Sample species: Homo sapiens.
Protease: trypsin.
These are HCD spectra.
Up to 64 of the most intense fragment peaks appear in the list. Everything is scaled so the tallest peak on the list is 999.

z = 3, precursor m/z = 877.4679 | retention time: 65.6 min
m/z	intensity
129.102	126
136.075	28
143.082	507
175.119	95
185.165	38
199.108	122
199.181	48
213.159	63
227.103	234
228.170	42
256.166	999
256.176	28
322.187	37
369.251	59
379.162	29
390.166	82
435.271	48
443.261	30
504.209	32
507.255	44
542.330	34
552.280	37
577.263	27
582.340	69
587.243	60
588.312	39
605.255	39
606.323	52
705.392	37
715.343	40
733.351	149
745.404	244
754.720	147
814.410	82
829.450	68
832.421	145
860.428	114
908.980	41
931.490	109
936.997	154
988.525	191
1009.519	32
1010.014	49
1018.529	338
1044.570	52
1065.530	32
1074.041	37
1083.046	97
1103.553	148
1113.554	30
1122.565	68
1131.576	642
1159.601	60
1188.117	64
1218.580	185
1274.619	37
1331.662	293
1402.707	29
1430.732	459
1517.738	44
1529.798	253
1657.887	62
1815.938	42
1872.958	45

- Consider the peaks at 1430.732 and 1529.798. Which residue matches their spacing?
  Subtraction gives 99.066, which matches the residue mass of valine (V) (99.068).

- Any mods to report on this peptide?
  Yes, namely carbamylation on the N-terminus.

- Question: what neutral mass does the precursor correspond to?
  It comes to 2629.382 Da, via (m/z − 1.00728) × 3.

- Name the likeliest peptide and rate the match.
  [+43.0058]-VLLPEYGGTKVVLDDKDYFLFR (0.99)

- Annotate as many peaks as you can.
  imm. Y at 136.075; b1+ at 143.082; y1+ at 175.119; int VL-CO at 185.165; int PE-CO at 199.108; int VL at 213.159; int PE at 227.103; a2+ at 228.170; b2+ at 256.166; y2+ at 322.187; b3+ at 369.251; int YGGT at 379.162; int PEY at 390.166; y3+ at 435.271; int PEYGG at 504.209; y8++ at 552.280; y4+ at 582.340; int PEYGGT at 605.255; y5+ at 745.404; y19+++ at 754.720; y13++ at 829.450; y6+ at 860.428; y16++ at 936.997; y7+ at 988.525; y17-H2O++ at 1009.519; y17-NH3++ at 1010.014; y17++ at 1018.529; y18-H2O++ at 1074.041; y18++ at 1083.046; y8+ at 1103.553; y19-H2O++ at 1122.565; y19++ at 1131.576; y20++ at 1188.117; y9+ at 1218.580; y10+ at 1331.662; y11+ at 1430.732; y12+ at 1529.798; y13+ at 1657.887